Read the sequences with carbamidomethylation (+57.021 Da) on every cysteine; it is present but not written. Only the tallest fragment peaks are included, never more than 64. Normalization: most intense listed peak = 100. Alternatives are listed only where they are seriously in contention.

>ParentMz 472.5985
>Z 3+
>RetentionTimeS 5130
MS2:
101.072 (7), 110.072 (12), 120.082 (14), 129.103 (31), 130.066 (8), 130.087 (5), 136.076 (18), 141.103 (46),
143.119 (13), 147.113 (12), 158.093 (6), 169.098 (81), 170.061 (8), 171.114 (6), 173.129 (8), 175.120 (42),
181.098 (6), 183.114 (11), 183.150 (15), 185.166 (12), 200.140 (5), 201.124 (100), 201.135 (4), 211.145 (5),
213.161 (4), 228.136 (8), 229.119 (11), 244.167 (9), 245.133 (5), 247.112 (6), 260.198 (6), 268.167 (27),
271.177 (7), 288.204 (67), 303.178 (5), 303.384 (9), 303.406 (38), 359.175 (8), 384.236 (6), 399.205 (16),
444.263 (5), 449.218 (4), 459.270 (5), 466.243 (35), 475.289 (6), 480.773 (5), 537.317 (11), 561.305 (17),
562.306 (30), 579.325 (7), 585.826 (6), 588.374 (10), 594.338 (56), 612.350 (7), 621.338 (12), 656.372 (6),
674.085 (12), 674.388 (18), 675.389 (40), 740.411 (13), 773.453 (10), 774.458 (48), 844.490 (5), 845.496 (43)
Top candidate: DLNLRQPIYQR
Est. probability: 99%
Modified residues: none; Molecular formula: C62H102N20O18; Calculated monoisotopic mass: 1414.7681 Da; Precursor error: +3.9 ppm; Share of listed intensity explained: 34%; Backbone bonds with an ion: 9 of 10; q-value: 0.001
Identified fragments:
| m/z | ion |
|---|---|
| 175.120 | y1 |
| 303.178 | y2 |
| 466.243 | y3 |
| 579.325 | y4 |
| 480.773 | y7 2+ |
| 537.317 | y8 2+ |
| 594.338 | y9 2+ |
| 229.119 | b2 |
| 612.350 | b5 |
| 740.411 | b6 |
| 621.338 | b10 2+ |
| 158.093 | y1-NH3 |
| 449.218 | y3-NH3 |
| 562.306 | y4-NH3 |
| 585.826 | y9-NH3 2+ |
| 201.124 | a2 |
| 384.236 | int(NLR) |
| 101.072 | imm(Q) |
| 136.076 | imm(Y) |

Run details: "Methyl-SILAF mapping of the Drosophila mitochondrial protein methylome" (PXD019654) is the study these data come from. The origin of the sample is Drosophila melanogaster. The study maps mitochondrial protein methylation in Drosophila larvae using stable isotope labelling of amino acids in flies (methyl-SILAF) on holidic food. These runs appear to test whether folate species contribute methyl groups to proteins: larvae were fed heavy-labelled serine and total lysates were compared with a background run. Protease used: trypsin. How were the ions fragmented? By HCD.